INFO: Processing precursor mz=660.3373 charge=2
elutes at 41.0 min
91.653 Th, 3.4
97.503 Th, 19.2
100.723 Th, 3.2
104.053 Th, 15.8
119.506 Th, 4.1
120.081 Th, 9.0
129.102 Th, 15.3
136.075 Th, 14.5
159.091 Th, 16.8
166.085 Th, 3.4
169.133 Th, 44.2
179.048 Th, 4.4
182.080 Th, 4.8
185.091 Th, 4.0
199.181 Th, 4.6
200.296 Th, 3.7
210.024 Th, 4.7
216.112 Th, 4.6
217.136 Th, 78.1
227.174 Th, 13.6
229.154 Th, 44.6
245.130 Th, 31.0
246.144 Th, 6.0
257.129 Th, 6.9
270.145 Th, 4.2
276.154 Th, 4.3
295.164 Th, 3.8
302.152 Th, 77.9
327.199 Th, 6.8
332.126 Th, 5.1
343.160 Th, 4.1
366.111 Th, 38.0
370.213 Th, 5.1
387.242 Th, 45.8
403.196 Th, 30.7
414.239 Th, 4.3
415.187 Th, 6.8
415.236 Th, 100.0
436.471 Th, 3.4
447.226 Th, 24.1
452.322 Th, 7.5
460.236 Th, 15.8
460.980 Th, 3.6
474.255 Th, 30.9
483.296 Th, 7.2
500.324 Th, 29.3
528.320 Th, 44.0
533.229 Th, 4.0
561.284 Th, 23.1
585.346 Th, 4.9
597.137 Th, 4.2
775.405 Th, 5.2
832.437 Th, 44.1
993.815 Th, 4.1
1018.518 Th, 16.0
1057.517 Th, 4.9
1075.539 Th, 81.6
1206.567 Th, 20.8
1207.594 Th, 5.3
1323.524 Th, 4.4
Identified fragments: 276.154 [y2], 474.255 [y4], 561.284 [y5], 775.405 [y7], 832.437 [y8], 1018.518 [y9], 1075.539 [y10], 1206.567 [y11], 245.130 [b2], 302.152 [b3], 1057.517 [y10-H2O], 217.136 [a2], 185.091 [internal SP], 327.199 [internal PTK], 104.053 [imm(M)], 159.091 [imm(W)]
Putative peptide: IMGWGTISPTKE
Certainty: high
Modified residues: none | Share of listed intensity explained: 43% | Backbone bonds with an ion: 8 of 11 | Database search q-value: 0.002 | Observed mass: 1318.660 Da

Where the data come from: Sample details: organism: Tityus metuendus; material: crude soluble venom; extract: multi-enzymatic limited digestion (trypsin, Glu-C, chymotrypsin); method: nanoLC-MS/MS, Q Exactive Plus, positive mode, DDA Top12. Peptide fragmentation: HCD.